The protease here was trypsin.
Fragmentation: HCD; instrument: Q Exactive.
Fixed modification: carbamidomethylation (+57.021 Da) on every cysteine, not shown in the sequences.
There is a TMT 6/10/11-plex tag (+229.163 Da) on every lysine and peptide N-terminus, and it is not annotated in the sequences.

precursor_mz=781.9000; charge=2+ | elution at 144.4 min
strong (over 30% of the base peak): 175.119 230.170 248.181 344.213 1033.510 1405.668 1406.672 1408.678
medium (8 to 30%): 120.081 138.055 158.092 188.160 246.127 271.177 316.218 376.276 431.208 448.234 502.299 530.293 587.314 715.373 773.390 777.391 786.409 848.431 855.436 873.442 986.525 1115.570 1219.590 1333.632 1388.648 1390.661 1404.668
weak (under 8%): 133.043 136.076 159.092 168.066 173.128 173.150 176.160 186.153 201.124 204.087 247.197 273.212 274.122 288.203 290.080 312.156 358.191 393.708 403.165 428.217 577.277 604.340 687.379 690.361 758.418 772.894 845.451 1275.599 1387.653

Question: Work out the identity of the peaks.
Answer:
175.12: y1
288.20: y2
448.23: y3
577.28: y4
690.36: y5
777.39: y6
848.43: y7
1033.51: y9
1219.59: y10
344.21: b1
530.29: b2
587.31: b3
715.37: b4
786.41: b5
873.44: b6
986.53: b7
1115.57: b8
1275.60: b9
158.09: y1-17
271.18: y2-17
431.21: y3-17
855.44: b6-18
316.22: a1
502.30: a2
687.38: a4
758.42: a5
845.45: a6
772.89: parent-18^2
773.39: parent-17^2
173.13: internal-SL-28
201.12: internal-SL
246.13: internal-CL-28
274.12: internal-CL
290.08: internal-EC
403.17: internal-LEC
133.04: immonium C(cam)
159.09: immonium W
230.17: tag ion

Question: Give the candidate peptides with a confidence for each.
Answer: NWGQASLECLR [0.99]

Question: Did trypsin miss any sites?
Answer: Zero.

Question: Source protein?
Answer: Macrophage mannose receptor 1 (MRC1, P22897), residues 1255 to 1265.

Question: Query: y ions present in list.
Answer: y1, y2, y3, y4, y5, y6, y7, y9 and y10.